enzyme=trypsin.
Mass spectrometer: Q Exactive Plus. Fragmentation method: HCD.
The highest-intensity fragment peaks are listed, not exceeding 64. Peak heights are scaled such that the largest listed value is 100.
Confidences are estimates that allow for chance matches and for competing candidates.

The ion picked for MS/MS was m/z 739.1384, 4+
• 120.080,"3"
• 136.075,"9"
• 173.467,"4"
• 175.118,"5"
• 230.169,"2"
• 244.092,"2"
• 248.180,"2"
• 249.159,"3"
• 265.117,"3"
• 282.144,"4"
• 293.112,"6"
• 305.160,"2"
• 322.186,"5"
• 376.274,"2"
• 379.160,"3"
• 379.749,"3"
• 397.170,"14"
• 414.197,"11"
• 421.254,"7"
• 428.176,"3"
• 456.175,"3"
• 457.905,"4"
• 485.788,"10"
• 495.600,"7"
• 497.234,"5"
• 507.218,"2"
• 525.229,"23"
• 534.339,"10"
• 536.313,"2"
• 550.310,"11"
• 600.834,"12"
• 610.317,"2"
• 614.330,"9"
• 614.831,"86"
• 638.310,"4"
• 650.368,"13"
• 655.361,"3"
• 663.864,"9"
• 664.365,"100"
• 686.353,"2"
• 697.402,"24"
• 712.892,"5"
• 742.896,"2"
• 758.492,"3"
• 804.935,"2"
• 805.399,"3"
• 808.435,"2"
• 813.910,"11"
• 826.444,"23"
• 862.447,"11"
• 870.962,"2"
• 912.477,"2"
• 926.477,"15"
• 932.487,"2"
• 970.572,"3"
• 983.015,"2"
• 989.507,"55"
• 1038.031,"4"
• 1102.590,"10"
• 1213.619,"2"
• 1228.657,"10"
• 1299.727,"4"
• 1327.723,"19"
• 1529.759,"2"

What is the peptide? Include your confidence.
(+229.16)-K(+229.16)GNPDEEVPPSDQIYEYIVFR
Estimated confidence: 0.99
Alternatives: nothing close

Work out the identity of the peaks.
664.365 (b8^2+), 614.831 (b7^2+), 989.507 (y7), 697.402 (y5), 525.229 (internal PPSDQ), 826.444 (y6), 1327.723 (b8), 926.477 (b13^2+), 397.170 (internal PPSD), 550.310 (b6^2+), 813.910 (y13^2+), 862.447 (b12^2+), 485.788 (b5^2+), 1228.657 (b7), 534.339 (y4), 1102.590 (y8), 136.075 (immonium Y), 421.254 (y3), 293.112 (internal YE), 175.118 (y1), 322.186 (y2), 712.892 (b9^2+), 282.144 (internal PPS), 638.310 (internal PPSDQI), 1299.727 (a8), 655.361 (b8-H2O^2+), 265.117 (internal YE-CO), 805.399 (y13-NH3^2+), 970.572 (b5), 379.749 (b3^2+), 428.176 (internal PSDQ), 120.080 (immonium F), 456.175 (internal YEY), 758.492 (b3), 244.092 (internal DQ), 230.169 (cleaved tag), 305.160 (y2-NH3), 1529.759 (y12), 804.935 (b11^2+), 983.015 (b14^2+), 1213.619 (y9-NH3), 808.435 (y6-H2O)

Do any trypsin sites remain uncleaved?
1 in total, after K1.

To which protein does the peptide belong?
Uncharacterized protein (CTHT_0001800, G0RZ59, Chaetomium thermophilum), residues 47 to 67.

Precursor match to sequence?
The calculated m/z equals 739.1391; accordingly, the error equals -1.0 ppm.